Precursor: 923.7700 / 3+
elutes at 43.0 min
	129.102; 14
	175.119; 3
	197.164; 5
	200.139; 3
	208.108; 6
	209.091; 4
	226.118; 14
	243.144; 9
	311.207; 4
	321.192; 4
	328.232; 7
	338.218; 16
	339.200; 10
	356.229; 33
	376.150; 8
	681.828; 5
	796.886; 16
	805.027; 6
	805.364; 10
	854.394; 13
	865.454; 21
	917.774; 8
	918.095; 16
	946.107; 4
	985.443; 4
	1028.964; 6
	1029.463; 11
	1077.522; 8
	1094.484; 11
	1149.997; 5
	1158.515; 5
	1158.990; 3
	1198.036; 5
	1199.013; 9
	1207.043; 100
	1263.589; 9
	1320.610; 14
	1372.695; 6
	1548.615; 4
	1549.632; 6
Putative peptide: KNIPQMSFDDTEREPDQTFSLNR as its M+1 isotope (probable, 90%)
Modified residues: none
Formula: C117H182N34O42S
Share of listed intensity explained: 78%
Bonds covered: 13 of 22
Protein: PITH domain-containing protein 1 (PITHD1, Q9GZP4)
Protein positions: 109-131
Measured neutral mass: 2768.288 Da (M+1 peak)
Order taken from the database: F8-D9, T11-E12, R13-E14, P15-D16, Q17-N22
Fragment annotation: 175.119 -> y1, 865.454 -> y7, 1077.522 -> y9, 681.828 -> y11^2, 796.886 -> y13^2, 854.394 -> y14^2, 985.443 -> y16^2, 1028.964 -> y17^2, 1094.484 -> y18^2, 1158.515 -> y19^2, 1207.043 -> y20^2, 805.027 -> y20^3, 1263.589 -> y21^2, 1320.610 -> y22^2, 243.144 -> b2, 356.229 -> b3, 1149.997 -> y19-NH3^2, 1198.036 -> y20-H2O^2, 226.118 -> b2-NH3, 338.218 -> b3-H2O, 339.200 -> b3-NH3, 328.232 -> a3, 917.774 -> precursor-NH3^3, 805.364 -> y20^3 13C, 1029.463 -> y17^2 13C

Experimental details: Source organism: Homo sapiens. Fragment ions were generated by HCD.